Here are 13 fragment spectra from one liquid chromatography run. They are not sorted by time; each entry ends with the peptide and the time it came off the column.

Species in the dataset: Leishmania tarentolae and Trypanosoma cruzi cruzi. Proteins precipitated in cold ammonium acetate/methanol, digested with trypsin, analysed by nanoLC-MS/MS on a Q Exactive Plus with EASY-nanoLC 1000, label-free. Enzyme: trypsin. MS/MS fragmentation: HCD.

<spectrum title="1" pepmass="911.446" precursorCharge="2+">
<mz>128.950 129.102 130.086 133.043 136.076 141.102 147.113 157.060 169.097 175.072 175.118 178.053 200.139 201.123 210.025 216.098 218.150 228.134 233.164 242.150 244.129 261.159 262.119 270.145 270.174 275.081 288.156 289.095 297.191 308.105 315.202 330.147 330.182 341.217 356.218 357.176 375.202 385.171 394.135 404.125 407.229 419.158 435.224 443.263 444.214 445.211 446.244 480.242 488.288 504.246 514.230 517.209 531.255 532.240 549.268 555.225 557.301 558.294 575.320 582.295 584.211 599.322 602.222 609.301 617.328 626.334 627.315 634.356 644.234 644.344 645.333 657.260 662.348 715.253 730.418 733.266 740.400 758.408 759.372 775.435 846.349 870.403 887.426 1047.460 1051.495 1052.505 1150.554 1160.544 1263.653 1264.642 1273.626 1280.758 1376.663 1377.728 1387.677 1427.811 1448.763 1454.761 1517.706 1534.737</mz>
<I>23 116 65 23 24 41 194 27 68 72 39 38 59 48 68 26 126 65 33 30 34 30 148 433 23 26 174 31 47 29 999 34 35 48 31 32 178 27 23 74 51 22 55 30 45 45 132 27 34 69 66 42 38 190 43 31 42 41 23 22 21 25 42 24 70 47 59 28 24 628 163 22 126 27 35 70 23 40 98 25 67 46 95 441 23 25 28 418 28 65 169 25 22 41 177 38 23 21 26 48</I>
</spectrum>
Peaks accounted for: 147.113 is y1 +K, 218.150 is y2 +A, 315.202 is y3 +P, 446.244 is y4 +M, 644.344 is y6 +PT, 759.372 is y7 +D, 887.426 is y8 +Q, 444.214 is y8^2, 1047.460 is y9 +C(cam), 1160.544 is y10 +L, 1273.626 is y11 +L, 1387.677 is y12 +N, 1534.737 is y13 +F, 175.072 is b2 +SS, 288.156 is b3 +L, 435.224 is b4 +F, 549.268 is b5 +N, 662.348 is b6 +L, 775.435 is b7 +L, 1376.663 is b12, 129.102 is y1-H2O, 130.086 is y1-NH3, 200.139 is y2-H2O, 201.123 is y2-NH3, 297.191 is y3-H2O, 626.334 is y6-H2O, 627.315 is y6-NH3, 870.403 is y8-NH3, 1517.706 is y13-NH3, 157.060 is b2-H2O, 270.145 is b3-H2O, 531.255 is b5-H2O, 532.240 is b5-NH3, 758.408 is b7-NH3, 407.229 is a4, 634.356 is a6, 141.102 is internal PA-CO, 169.097 is internal PA, 228.134 is internal NL, 233.164 is internal LF-CO, 261.159 is internal LF, 262.119 is internal FN, 289.095 is internal C(cam)Q, 330.147 is internal PTM, 341.217 is internal NLL, 375.202 is internal LFN, 404.125 is internal C(cam)QD, 488.288 is internal LFNL, 517.209 is internal LC(cam)QD, 133.043 is imm. C(cam)
Potential peptides:
  SSLFNLLC(cam)QDPTMPAK [high]
RT (min): 133.3

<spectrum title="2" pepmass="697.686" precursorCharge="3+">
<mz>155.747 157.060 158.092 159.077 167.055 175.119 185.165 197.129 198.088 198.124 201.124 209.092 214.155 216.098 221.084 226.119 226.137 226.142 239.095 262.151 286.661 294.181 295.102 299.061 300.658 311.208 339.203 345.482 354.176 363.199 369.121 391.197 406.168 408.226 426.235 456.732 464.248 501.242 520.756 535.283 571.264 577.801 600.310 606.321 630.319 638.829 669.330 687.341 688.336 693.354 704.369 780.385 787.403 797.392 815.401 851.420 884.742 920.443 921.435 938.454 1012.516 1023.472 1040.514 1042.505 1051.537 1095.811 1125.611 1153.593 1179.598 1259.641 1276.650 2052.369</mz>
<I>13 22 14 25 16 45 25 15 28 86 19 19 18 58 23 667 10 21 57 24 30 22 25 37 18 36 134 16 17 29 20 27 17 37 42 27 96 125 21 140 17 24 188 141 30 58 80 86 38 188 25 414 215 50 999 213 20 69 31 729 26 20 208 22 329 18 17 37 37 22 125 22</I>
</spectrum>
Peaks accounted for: 175.119 is y1 +R, 262.151 is y2 +S, 363.199 is y3 +T, 464.248 is y4 +T, 535.283 is y5 +A, 606.321 is y6 +A, 693.354 is y7 +S, 780.385 is y8 +S, 851.420 is y9 +A, 938.454 is y10 +S, 1051.537 is y11 +I, 1179.598 is y12 +Q, 1276.650 is y13 +P, 638.829 is y13^2, 158.092 is b3^2 +TRG, 501.242 is b5 +GE, 600.310 is b6 +V, 300.658 is b6^2, 687.341 is b7 +S, 815.401 is b8 +Q, 456.732 is b9^2 +P, 1040.514 is b10 +Q, 520.756 is b10^2, 1153.593 is b11 +I, 920.443 is y10-H2O, 921.435 is y10-NH3, 630.319 is y13-NH3^2, 669.330 is b7-H2O, 797.392 is b8-H2O, 787.403 is a8, 1012.516 is a10, 159.077 is internal SA, 198.088 is internal SQ-H2O, 198.124 is internal QP-CO, 201.124 is internal IS, 216.098 is internal SQ, 226.119 is internal QP, 339.203 is internal PQI, 354.176 is internal QPQ, 426.235 is internal PQIS
Potential peptides:
  TRGGEVSQPQISASSAATTSR [high]
RT (min): 54.9

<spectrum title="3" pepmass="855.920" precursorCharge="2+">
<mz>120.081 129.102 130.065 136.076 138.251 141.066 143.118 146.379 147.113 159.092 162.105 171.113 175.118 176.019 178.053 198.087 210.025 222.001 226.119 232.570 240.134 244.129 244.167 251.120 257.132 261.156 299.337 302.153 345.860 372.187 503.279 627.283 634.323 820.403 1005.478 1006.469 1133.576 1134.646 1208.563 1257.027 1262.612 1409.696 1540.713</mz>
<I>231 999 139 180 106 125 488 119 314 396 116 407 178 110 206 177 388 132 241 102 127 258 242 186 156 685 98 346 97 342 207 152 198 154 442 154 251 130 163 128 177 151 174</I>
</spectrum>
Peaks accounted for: 147.113 is y1 +K, 261.156 is y2 +N, 503.279 is y4 +LE, 634.323 is y5 +M, 820.403 is y6 +W, 1005.478 is y8 +GQ, 1133.576 is y9 +K, 1262.612 is y10 +E, 1409.696 is y11 +F, 171.113 is b2 +GI, 302.153 is b3 +M, 1208.563 is b10, 129.102 is y1-H2O, 244.129 is y2-NH3, 372.187 is y3-H2O, 143.118 is a2, 120.081 is imm. F, 159.092 is imm. W
Potential peptides:
  GIMFEKGQWMLENK [high]
RT (min): 112.5

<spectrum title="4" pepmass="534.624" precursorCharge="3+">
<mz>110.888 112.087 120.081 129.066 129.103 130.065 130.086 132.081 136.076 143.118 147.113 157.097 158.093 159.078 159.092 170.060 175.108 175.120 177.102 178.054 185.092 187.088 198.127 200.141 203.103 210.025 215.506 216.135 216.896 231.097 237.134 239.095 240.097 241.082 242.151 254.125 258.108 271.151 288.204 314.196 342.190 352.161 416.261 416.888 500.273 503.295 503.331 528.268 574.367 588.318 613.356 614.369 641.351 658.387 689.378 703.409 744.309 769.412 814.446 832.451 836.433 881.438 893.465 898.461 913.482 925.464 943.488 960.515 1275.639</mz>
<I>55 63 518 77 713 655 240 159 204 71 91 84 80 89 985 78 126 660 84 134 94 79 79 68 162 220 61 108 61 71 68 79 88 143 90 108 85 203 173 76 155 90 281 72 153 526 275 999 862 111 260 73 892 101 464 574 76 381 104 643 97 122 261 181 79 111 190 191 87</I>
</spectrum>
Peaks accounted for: 175.120 is y1 +R, 288.204 is y2 +I, 416.261 is y4 +GA, 503.295 is y5 +S, 689.378 is y6 +W, 836.433 is y7 +F, 893.465 is y8 +G, 203.103 is b2 +TT, 913.482 is b9, 158.093 is y1-NH3, 185.092 is b2-H2O, 157.097 is b3-H2O^2, 175.108 is a2, 242.151 is internal GAI, 112.087 is imm. R-NH3, 120.081 is imm. F, 159.092 is imm. W
Potential peptides:
  TTKAHGIGFWSGAIR [high]
Apparently also in the isolation window: NRAWLQEEASKLR [z=3] - 271.151 is b2, 342.190 is b3, 503.331 is y4, 528.268 is b4, 574.367 is y5, 641.351 is b5, 703.409 is y6, 769.412 is b6, 832.451 is y7, 960.515 is y8
RT (min): 86.2

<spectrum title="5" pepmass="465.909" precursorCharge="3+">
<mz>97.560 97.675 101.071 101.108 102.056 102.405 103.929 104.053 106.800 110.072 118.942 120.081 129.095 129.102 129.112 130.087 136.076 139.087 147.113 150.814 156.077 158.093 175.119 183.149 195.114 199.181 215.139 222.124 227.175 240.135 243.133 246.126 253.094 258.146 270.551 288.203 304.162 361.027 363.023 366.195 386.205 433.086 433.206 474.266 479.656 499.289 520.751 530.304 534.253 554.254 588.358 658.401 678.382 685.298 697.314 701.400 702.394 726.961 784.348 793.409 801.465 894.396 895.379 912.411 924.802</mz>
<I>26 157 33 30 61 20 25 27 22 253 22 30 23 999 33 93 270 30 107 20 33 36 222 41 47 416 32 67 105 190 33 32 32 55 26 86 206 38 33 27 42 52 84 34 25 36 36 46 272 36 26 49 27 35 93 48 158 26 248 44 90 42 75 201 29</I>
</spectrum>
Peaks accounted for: 175.119 is y1 +R, 304.162 is y2 +E, 433.206 is y3 +E, 534.253 is y4 +T, 697.314 is y5 +Y, 784.348 is y6 +S, 912.411 is y7 +Q, 520.751 is y8^2 +K, 227.175 is b2 +LL, 158.093 is y1-NH3, 894.396 is y7-H2O, 895.379 is y7-NH3, 199.181 is a2, 386.205 is internal EKQ, 499.289 is internal LEKQ, 101.071 is imm. Q, 101.108 is imm. K, 102.056 is imm. E, 129.112 is imm. R, 136.076 is imm. Y
Potential peptides:
  LLEKQSYTEER [high]
RT (min): 44.7

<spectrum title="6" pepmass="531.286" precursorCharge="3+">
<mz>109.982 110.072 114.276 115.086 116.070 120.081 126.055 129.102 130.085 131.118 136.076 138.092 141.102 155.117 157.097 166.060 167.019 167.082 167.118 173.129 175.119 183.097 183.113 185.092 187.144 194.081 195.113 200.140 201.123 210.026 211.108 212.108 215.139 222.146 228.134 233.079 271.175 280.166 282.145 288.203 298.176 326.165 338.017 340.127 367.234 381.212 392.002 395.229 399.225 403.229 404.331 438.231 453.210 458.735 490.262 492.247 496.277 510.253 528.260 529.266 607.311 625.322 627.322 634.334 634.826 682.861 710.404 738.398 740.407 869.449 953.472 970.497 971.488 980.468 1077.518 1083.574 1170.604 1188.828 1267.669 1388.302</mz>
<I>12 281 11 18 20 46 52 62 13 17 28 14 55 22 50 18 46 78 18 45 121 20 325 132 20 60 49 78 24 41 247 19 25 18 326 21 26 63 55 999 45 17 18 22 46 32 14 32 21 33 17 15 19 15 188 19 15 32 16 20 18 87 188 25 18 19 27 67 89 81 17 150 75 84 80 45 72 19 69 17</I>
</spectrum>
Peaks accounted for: 175.119 is y1 +R, 288.203 is y2 +L, 403.229 is y3 +D, 490.262 is y4 +S, 627.322 is y5 +H, 740.407 is y6 +L, 869.449 is y7 +E, 970.497 is y8 +T, 1083.574 is y9 +I, 1170.604 is y10 +S, 1267.669 is y11 +P, 634.334 is y11^2, 682.861 is y12^2 +P, 228.134 is b2 +LN, 271.175 is y2-NH3, 953.472 is y8-NH3, 625.322 is y11-H2O^2, 211.108 is b2-NH3, 492.247 is b5-NH3, 200.140 is a2, 157.097 is internal PS-CO, 167.082 is internal PS-H2O, 167.118 is internal PP-CO, 173.129 is internal SI-CO, 183.113 is internal SI-H2O, 185.092 is internal PS, 187.144 is internal IT-CO, 195.113 is internal PP, 201.123 is internal SI, 215.139 is internal IT, 280.166 is internal PSI-H2O, 282.145 is internal PPS, 298.176 is internal PSI, 340.127 is internal HSD, 395.229 is internal PPSI, 399.225 is internal PSIT, 453.210 is internal LHSD, 496.277 is internal PPSIT, 110.072 is imm. H, 212.108 is b2-NH3+i
Potential peptides:
  LNPPSITELHSDLR [high]
RT (min): 96.6

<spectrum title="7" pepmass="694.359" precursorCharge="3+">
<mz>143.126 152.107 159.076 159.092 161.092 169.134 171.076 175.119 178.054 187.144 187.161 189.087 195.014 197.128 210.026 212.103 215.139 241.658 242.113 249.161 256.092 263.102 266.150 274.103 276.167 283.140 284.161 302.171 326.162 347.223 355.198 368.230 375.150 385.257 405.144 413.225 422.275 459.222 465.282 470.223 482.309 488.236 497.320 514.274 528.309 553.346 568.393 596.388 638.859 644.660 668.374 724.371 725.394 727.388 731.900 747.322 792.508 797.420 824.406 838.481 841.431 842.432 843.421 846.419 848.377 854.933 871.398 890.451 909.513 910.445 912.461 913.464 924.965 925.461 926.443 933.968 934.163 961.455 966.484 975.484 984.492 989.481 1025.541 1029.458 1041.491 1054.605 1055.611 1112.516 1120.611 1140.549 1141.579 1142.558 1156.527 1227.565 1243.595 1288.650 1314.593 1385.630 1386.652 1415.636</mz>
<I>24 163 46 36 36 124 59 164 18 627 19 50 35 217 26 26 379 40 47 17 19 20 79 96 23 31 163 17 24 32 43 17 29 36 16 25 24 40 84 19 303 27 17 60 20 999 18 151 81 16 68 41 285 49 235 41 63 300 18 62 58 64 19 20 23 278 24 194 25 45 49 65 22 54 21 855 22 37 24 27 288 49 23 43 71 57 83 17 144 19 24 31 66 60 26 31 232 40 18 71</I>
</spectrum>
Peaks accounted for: 175.119 is y1 +R, 385.257 is y3 +PL, 482.309 is y4 +P, 241.658 is y4^2, 553.346 is y5 +A, 668.374 is y6 +D, 725.394 is y7 +G, 838.481 is y8 +L, 909.513 is y9 +A, 1120.611 is y11 +PN, 638.859 is y12^2 +R, 731.900 is y13^2 +W, 797.420 is y14^2 +M, 854.933 is y15^2 +D, 890.451 is y16^2 +A, 933.968 is y17^2 +S, 984.492 is y18^2 +T, 215.139 is b2 +LT, 302.171 is b3 +S, 488.236 is b5 +AD, 961.455 is b8 +MWR, 1243.595 is b11 +PNA, 368.230 is y3-NH3, 465.282 is y4-NH3, 846.419 is y15-NH3^2, 924.965 is y17-H2O^2, 925.461 is y17-NH3^2, 975.484 is y18-H2O^2, 197.128 is b2-H2O, 284.161 is b3-H2O, 355.198 is b4-H2O, 470.223 is b5-H2O, 1041.491 is b9-NH3, 187.144 is a2, 159.076 is internal SA, 161.092 is internal TS-CO, 171.076 is internal TS-H2O, 189.087 is internal TS, 212.103 is internal PN, 256.092 is internal SAD-H2O, 266.150 is internal APP, 274.103 is internal SAD, 283.140 is internal PNA, 375.150 is internal TSAD, 405.144 is internal SADM, 159.092 is imm. W
Potential peptides:
  LTSADMWRPNALGDAPPLR [high]
Apparently also in the isolation window: QRIVVPVFDLANNVTHTR [z=3] - 276.167 is y2, 413.225 is y3, 497.320 is b4, 514.274 is y4, 596.388 is b5, 727.388 is y6, 792.508 is b7, 841.431 is y7, 912.461 is y8, 1054.605 is b9
RT (min): 114.9

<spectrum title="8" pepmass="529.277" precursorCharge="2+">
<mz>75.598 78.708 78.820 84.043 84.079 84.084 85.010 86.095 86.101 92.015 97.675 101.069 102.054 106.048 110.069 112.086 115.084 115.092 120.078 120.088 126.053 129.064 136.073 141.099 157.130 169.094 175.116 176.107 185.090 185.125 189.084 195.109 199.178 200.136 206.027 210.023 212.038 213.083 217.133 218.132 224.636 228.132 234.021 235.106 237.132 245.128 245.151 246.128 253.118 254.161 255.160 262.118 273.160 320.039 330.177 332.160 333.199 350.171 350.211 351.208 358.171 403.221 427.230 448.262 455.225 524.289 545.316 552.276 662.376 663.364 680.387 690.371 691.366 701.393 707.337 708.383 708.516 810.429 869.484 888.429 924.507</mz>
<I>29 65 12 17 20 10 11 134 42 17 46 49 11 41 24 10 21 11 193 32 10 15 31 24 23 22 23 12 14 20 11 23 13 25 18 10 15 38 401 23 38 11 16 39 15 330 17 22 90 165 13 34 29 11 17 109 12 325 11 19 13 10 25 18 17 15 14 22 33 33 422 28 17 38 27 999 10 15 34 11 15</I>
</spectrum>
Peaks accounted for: 253.118 is y2 +FS, 350.171 is y3 +P, 707.337 is y6 +PPY, 254.161 is b2 +RP, 351.208 is b3 +P, 448.262 is b4 +P, 224.636 is b4^2, 545.316 is b5 +P, 273.160 is b5^2, 708.383 is b6 +Y, 403.221 is b7^2 +P, 235.106 is y2-H2O, 332.160 is y3-H2O, 237.132 is b2-NH3, 333.199 is b3-H2O, 690.371 is b6-H2O, 691.366 is b6-NH3, 680.387 is a6, 217.133 is internal PF-CO, 245.128 is internal PF, 455.225 is internal PPPY, 552.276 is internal PPPPY, 112.086 is imm. R-NH3, 120.078 is imm. F, 136.073 is imm. Y
Potential peptides:
  RPPPPYPFS [high]
RT (min): 80.8

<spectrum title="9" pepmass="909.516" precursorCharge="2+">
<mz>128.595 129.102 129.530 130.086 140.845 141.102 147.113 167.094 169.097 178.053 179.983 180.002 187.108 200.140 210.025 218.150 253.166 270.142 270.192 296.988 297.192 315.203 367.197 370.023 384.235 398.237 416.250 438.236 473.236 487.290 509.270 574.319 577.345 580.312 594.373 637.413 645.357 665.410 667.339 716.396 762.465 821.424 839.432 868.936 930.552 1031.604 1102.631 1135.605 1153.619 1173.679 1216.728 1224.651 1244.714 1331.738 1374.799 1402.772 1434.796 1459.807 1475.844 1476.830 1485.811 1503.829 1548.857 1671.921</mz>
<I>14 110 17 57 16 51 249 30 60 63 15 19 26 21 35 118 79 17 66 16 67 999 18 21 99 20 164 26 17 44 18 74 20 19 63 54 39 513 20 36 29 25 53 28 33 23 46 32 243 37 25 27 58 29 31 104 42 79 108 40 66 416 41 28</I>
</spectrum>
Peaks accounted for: 147.113 is y1 +K, 218.150 is y2 +A, 315.203 is y3 +P, 416.250 is y4 +T, 487.290 is y5 +A, 574.319 is y6 +S, 645.357 is y7 +A, 716.396 is y8 +A, 1153.619 is y13, 1224.651 is y14 +A, 1434.796 is y16 +PL, 1548.857 is y17 +N, 270.192 is b2 +IR, 384.235 is b3 +N, 594.373 is b5 +PL, 665.410 is b6 +A, 762.465 is b7 +P, 930.552 is b9 +PA, 1031.604 is b10 +T, 1102.631 is b11 +A, 1173.679 is b12 +A, 1244.714 is b13 +A, 1331.738 is b14 +S, 1402.772 is b15 +A, 1503.829 is b16 +T, 1671.921 is b18 +PA, 129.102 is y1-H2O, 130.086 is y1-NH3, 200.140 is y2-H2O, 297.192 is y3-H2O, 398.237 is y4-H2O, 1135.605 is y13-H2O, 253.166 is b2-NH3, 577.345 is b5-NH3, 1485.811 is b16-H2O, 637.413 is a6, 141.102 is internal AP-CO, 169.097 is internal AP, 367.197 is internal PPAT, 438.236 is internal PPATA, 509.270 is internal PPATAA
Potential peptides:
  IRNPLAPPATAAASATPAK [high]
RT (min): 73.3

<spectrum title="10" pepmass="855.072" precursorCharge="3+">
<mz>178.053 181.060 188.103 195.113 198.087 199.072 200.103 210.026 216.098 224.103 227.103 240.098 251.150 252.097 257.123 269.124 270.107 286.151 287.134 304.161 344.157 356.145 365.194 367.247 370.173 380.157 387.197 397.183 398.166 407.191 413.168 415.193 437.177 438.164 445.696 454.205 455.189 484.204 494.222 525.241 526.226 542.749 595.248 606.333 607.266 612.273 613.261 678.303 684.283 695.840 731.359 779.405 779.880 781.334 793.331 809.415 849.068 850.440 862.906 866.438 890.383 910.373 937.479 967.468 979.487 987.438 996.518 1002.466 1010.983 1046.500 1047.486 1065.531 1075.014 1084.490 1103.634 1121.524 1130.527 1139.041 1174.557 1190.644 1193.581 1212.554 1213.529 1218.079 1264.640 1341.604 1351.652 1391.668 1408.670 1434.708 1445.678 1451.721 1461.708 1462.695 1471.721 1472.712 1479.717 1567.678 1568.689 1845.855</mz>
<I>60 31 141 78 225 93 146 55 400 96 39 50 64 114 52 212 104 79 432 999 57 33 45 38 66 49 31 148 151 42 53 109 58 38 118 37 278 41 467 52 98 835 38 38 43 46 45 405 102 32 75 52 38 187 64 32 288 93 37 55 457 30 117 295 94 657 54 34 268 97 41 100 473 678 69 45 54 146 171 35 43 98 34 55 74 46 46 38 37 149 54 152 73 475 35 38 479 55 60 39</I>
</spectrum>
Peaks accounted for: 304.161 is y2 +ER, 607.266 is y5 +TSD, 678.303 is y6 +A, 793.331 is y7 +D, 890.383 is y8 +P, 445.696 is y8^2, 987.438 is y9 +P, 494.222 is y9^2, 1084.490 is y10 +P, 542.749 is y10^2, 1212.554 is y12 +GA, 1567.678 is y15 +PEE, 967.468 is y18^2 +PLR, 1010.983 is y19^2 +S, 1046.500 is y20^2 +A, 1075.014 is y21^2 +G, 1139.041 is y22^2 +Q, 1174.557 is y23^2 +A, 1218.079 is y24^2 +S, 216.098 is b2 +QS, 287.134 is b3 +A, 415.193 is b4 +Q, 996.518 is b10, 1351.652 is b13 +PEE, 1408.670 is b14 +G, 1479.717 is b15 +A, 1130.527 is b23^2, 286.151 is y2-H2O, 1002.466 is y19-NH3^2, 198.087 is b2-H2O, 199.072 is b2-NH3, 269.124 is b3-H2O, 270.107 is b3-NH3, 397.183 is b4-H2O, 398.166 is b4-NH3, 454.205 is b5-H2O, 455.189 is b5-NH3, 525.241 is b6-H2O, 526.226 is b6-NH3, 612.273 is b7-H2O, 613.261 is b7-NH3, 979.487 is b10-NH3, 695.840 is b14-H2O^2, 1461.708 is b15-H2O, 1462.695 is b15-NH3, 731.359 is b15-H2O^2, 779.880 is b16-H2O^2, 1121.524 is b23-H2O^2, 188.103 is a2, 387.197 is a4, 1451.721 is a15, 849.068 is prec-H2O^3, 195.113 is internal PP, 200.103 is internal AQ, 227.103 is internal PE, 257.123 is internal AQG, 344.157 is internal SAQG, 356.145 is internal PEE, 367.247 is internal PLR, 407.191 is internal PPPD, 413.168 is internal PEEG, 484.204 is internal PEEGA, 1568.689 is y15+i
Potential peptides:
  QSAQGASPLRPEEGAPPPDATSDER [high]
RT (min): 64.6

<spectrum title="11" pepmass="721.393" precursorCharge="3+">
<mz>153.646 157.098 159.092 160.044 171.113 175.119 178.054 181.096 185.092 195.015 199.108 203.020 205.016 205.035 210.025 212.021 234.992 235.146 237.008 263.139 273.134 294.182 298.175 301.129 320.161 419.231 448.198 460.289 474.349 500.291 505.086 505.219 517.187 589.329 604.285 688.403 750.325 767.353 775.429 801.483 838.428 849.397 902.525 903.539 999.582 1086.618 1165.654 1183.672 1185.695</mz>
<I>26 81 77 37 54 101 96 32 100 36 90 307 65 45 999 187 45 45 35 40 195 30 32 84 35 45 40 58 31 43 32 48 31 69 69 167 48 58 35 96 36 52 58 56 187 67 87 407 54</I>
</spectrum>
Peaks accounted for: 175.119 is y1 +R, 460.289 is y4 +SVV, 589.329 is y5 +E, 688.403 is y6 +V, 801.483 is y7 +I, 902.525 is y8 +T, 999.582 is y9 +P, 500.291 is y9^2, 1086.618 is y10 +S, 1183.672 is y11 +P, 301.129 is b2 +NW, 448.198 is b3 +F, 505.219 is b4 +G, 604.285 is b5 +V, 767.353 is b6 +Y, 1165.654 is y11-H2O, 750.325 is b6-NH3, 849.397 is b7-NH3, 273.134 is a2, 157.098 is internal GV, 171.113 is internal PT-CO, 181.096 is internal PT-H2O, 185.092 is internal PS, 199.108 is internal PT, 235.146 is internal VY-CO, 263.139 is internal VY, 298.175 is internal LPS, 320.161 is internal GVY, 419.231 is internal GVYV, 159.092 is imm. W
Potential peptides:
  NWFGVYVLPSPTIVESVVR [high]
RT (min): 140.6

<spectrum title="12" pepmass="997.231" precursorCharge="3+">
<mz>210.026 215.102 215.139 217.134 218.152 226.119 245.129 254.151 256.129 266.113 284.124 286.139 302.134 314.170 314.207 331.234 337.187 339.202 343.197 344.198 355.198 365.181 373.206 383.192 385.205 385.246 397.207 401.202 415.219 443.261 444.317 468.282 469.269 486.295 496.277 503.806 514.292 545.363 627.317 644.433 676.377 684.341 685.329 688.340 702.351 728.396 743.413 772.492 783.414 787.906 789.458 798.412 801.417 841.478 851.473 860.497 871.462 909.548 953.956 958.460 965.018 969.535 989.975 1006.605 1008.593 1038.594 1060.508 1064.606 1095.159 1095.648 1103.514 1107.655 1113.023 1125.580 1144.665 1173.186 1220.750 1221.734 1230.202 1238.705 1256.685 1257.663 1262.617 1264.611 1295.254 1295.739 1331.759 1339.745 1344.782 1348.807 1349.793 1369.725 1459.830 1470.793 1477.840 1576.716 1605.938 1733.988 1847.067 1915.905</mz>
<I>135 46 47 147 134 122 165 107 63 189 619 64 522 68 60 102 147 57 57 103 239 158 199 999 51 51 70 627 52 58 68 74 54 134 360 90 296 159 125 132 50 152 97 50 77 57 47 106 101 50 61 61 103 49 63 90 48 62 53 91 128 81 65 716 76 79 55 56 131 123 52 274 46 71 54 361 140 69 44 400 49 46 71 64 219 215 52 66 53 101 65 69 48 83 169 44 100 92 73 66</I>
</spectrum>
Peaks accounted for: 218.152 is y2 +AK, 331.234 is y3 +L, 444.317 is y4 +L, 545.363 is y5 +T, 644.433 is y6 +V, 772.492 is y7 +Q, 909.548 is y8 +H, 1006.605 is y9 +P, 503.806 is y9^2, 1107.655 is y10 +T, 1220.750 is y11 +L, 1348.807 is y12 +Q, 1477.840 is y13 +E, 1605.938 is y14 +K, 1733.988 is y15 +Q, 1847.067 is y16 +L, 1038.594 is y18^2 +TQ, 1144.665 is y20^2 +VL, 1173.186 is y21^2 +G, 1238.705 is y22^2 +M, 1295.254 is y23^2 +I, 1344.782 is y24^2 +V, 302.134 is b3 +EAT, 401.202 is b4 +V, 514.292 is b5 +I, 702.351 is b7 +MG, 801.417 is b8 +V, 1256.685 is b12, 314.207 is y3-NH3, 1331.759 is y12-NH3, 1459.830 is y13-H2O, 1230.202 is y22-NH3^2, 284.124 is b3-H2O, 383.192 is b4-H2O, 496.277 is b5-H2O, 627.317 is b6-H2O, 684.341 is b7-H2O, 783.414 is b8-H2O, 1125.580 is b11-H2O, 373.206 is a4, 486.295 is a5, 215.139 is internal LT, 343.197 is internal LTQ, 344.198 is internal VIM, 385.246 is internal ATVI, 676.377 is internal PHQVTL
Potential peptides:
  EATVIMGVLTQLQKEQLTPHQVTLLAK [high]
RT (min): 135.3

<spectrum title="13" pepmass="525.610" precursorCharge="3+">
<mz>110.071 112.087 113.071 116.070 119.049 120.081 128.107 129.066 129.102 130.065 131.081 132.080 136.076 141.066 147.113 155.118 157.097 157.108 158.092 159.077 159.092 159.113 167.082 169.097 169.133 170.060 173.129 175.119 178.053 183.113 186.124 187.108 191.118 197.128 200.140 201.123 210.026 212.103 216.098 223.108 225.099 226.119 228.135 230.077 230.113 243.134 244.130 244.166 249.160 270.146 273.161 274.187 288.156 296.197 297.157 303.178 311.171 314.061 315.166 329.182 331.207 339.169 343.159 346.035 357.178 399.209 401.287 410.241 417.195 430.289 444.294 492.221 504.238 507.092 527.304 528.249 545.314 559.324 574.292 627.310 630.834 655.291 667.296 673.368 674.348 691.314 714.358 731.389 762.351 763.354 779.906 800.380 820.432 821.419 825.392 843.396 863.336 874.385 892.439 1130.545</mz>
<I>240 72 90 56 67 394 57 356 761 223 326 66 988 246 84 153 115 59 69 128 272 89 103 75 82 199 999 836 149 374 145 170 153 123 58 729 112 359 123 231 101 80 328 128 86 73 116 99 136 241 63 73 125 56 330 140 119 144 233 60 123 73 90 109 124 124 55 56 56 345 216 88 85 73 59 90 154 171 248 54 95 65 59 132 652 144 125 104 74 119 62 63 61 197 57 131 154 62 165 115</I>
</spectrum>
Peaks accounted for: 175.119 is y1 +R, 274.187 is y2 +V, 430.289 is y3 +R, 545.314 is y4 +D, 273.161 is y4^2, 574.292 is y10^2, 630.834 is y11^2 +I, 674.348 is y12^2 +S, 129.066 is b2 +AG, 228.135 is b3 +V, 315.166 is b4 +S, 157.108 is y1-H2O, 158.092 is y1-NH3, 527.304 is y4-H2O, 714.358 is y6-NH3, 843.396 is y7-NH3, 1130.545 is y10-NH3, 297.157 is b4-H2O, 410.241 is b5-H2O, 200.140 is a3, 226.119 is internal GVS-H2O, 244.130 is internal GVS, 270.146 is internal SIS-H2O, 288.156 is internal SIS, 112.087 is imm. R-NH3
Potential peptides:
  AGVSISSIEADDRVR [high]
RT (min): 84.9